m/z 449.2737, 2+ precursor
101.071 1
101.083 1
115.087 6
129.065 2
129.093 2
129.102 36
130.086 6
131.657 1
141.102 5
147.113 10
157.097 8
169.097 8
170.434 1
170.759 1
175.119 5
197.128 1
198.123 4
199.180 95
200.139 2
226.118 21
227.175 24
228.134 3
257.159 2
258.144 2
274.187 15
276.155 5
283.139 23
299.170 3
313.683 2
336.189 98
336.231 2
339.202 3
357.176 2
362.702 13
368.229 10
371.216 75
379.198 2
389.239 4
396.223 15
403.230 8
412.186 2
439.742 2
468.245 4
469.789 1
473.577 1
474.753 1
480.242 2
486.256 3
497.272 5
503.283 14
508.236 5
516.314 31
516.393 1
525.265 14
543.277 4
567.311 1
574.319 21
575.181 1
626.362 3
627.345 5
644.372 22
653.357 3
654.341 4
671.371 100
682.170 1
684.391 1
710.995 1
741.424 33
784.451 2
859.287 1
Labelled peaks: y1 at 147.113; y2 at 276.155; y3 at 389.239; y4 at 503.283; y5 at 574.319; y6 at 671.371; y6²⁺ at 336.189; y7 at 784.451; b2 at 227.175; y1-H2O at 129.102; y1-NH3 at 130.086; y2-H2O at 258.144; y4-NH3 at 486.256; y6-H2O at 653.357; y6-NH3 at 654.341; a2 at 199.180; internal PA-CO at 141.102; internal PA at 169.097; internal NL-CO at 200.139; internal NL at 228.134; internal PAN at 283.139; internal ANL at 299.170; internal NLE at 357.176; internal LPAN at 396.223; internal PANLE at 525.265
Possible sequences:
1. LLPANLEK - 0.99
Monoisotopic mass: 896.5331 Da | Error: -0.3 ppm | Intensity explained: 61% | Cleavages seen: 7 of 7 | Taxon: Marchantia polymorpha | Order not fixed by the main ion series: none
Looks chimeric with: GVPQIEVR, 2+, precursor 449.26. Ions: b2 at 157.097; y1 at 175.119; y2 at 274.187; y3 at 403.230; y4 at 516.314; y5 at 644.372; y6 at 741.424

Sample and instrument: This sample is of Marchantia polymorpha origin. Sample conditions: run type: fraction series; material: thallus with rhizoids; pooled conditions: Tak-1, Tak-2, Mpfer-1, Mpmri-1; extract: strong cation exchange fractionation; fraction: SCX fraction 6. Protease for the digest: trypsin. Acquisition details: instrument Q Exactive Plus, fragmentation HCD.